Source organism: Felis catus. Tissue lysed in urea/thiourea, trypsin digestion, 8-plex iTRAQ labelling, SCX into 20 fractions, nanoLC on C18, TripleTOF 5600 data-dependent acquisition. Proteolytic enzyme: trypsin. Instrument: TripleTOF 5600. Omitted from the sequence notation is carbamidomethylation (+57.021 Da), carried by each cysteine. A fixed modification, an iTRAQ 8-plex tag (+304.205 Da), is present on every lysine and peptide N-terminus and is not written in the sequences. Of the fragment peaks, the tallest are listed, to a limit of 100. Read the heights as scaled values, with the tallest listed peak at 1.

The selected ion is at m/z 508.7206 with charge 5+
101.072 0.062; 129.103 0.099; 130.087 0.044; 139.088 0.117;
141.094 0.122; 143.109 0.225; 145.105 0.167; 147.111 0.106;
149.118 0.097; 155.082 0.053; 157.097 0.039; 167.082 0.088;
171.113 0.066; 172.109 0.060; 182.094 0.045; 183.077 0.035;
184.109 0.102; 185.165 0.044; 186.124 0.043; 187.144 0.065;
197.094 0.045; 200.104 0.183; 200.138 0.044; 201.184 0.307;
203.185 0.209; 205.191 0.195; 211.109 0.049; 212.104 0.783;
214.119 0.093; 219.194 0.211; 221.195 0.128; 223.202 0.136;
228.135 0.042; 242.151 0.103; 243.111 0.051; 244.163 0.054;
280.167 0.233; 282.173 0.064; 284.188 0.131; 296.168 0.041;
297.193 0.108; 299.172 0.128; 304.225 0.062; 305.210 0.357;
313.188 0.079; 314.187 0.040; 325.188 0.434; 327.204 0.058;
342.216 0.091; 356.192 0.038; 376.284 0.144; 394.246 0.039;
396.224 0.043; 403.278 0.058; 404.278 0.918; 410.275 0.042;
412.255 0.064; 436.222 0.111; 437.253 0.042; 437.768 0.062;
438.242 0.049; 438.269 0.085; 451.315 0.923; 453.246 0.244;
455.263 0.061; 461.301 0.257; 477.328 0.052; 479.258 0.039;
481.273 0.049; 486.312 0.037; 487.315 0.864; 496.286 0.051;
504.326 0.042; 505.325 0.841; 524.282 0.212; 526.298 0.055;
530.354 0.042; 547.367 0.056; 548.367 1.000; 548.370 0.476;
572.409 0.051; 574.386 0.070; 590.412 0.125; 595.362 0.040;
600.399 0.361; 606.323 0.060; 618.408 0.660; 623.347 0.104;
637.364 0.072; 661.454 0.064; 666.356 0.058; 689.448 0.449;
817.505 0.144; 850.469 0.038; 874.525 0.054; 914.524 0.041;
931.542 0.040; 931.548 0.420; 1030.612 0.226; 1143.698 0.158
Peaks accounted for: y1 +K = 451.315, y2 +P = 548.370, y3 +L = 661.454, b1 +V = 404.278, b2 +T = 505.325, b3 +I = 618.408, b4 +A = 689.448, b5 +Q = 817.505, b6 +G = 874.525, b7 +G = 931.548, b8 +V = 1030.612, b9 +L = 1143.698, y2-H2O = 530.354, b2-H2O = 487.315, b3-H2O = 600.399, b7-NH3 = 914.524, a1 = 376.284, a2 = 477.328, a3 = 590.412, int. GV-CO = 129.103, int. GV = 157.097, int. AV = 171.113, int. NI-CO = 200.138, int. PN = 212.104, int. GGV = 214.119, int. NI = 228.135, int. IQ = 242.151, int. QAV = 299.172, int. GGVL = 327.204, int. NIQ = 356.192, int. IQAV = 412.255, int. LPNI = 438.269, int. PNIQ = 453.246, int. PNIQA = 524.282, int. PNIQAV = 623.347, cleaved tag = 305.210
Best candidate: VTIAQGGVLPNIQAVLLPK, probability 99%
PTMs: only the fixed ones | Molecular formula: C103[13C]14H203N29[15N]2O30 | Monoisotopic mass: 2538.5723 Da | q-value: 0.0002 | Neutral mass: 2538.567 Da | Residues the ladder does not order: P10-L16